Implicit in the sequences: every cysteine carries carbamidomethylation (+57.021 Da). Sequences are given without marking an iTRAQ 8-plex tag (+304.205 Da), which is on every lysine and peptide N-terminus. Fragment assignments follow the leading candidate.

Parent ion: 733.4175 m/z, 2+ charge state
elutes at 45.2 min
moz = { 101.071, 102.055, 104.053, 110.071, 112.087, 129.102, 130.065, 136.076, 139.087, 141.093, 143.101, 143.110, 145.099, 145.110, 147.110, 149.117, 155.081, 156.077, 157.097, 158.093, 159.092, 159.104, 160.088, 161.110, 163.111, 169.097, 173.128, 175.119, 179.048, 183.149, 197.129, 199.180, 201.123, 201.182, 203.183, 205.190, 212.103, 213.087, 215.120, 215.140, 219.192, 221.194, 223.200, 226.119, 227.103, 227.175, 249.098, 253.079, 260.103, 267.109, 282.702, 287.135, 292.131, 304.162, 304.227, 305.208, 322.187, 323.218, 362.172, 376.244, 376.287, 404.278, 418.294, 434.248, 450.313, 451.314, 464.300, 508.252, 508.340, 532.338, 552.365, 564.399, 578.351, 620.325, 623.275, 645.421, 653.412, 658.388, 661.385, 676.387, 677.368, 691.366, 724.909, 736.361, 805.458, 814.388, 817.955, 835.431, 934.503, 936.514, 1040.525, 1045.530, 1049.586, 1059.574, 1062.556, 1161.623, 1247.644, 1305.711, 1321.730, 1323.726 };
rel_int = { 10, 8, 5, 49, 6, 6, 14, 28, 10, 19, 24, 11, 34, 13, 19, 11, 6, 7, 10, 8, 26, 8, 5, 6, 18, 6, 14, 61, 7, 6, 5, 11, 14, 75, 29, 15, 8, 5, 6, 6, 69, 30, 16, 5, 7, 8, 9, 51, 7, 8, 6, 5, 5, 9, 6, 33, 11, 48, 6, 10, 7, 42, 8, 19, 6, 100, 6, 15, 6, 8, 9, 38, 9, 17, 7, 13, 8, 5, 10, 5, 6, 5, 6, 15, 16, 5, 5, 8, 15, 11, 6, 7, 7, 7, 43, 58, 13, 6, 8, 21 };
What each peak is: 175.12 is y1+ +R; 304.16 is y2+ +E; 658.39 is y5+ +QLI; 805.46 is y6+ +F; 934.50 is y7+ +E; 1062.56 is y8+ +Q; 404.28 is b1+ +V; 532.34 is b2+ +Q; 661.39 is b3+ +E; 936.51 is b5+ +FQ; 1049.59 is b6+ +L; 158.09 is y1-NH3+; 287.14 is y2-NH3+; 1045.53 is y8-NH3+; 376.29 is a1+; 724.91 is precursor-NH3++; 101.07 is Imm-Q; 102.06 is Imm-E; 112.09 is Imm-R-NH3
Peptide call: VQEFQLIER (secure, 99%)
Chemical formula: C59[13C]7H108N17[15N]O19
Monoisotopic mass: 1464.8243 Da
Mass error: -2.6 ppm
Explained intensity: 18%
Cleavages seen: 8 of 8
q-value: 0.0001
Protein: Putative MOB kinase activator 1B (C7M84_017588, A0A3R7M171)
Position in protein: 194-202
Neutral mass: 1464.820 Da
Termini: one end was not made by the enzyme
Order not shown by the fragments: none

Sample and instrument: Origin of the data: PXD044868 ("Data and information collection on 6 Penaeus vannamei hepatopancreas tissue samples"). The sample was obtained from Penaeus vannamei. Sample conditions: material: hepatopancreas; treatment: white spot syndrome virus infection; time: 12 h post infection. Digestion protease: trypsin. Note that the instrument was Q Exactive HF.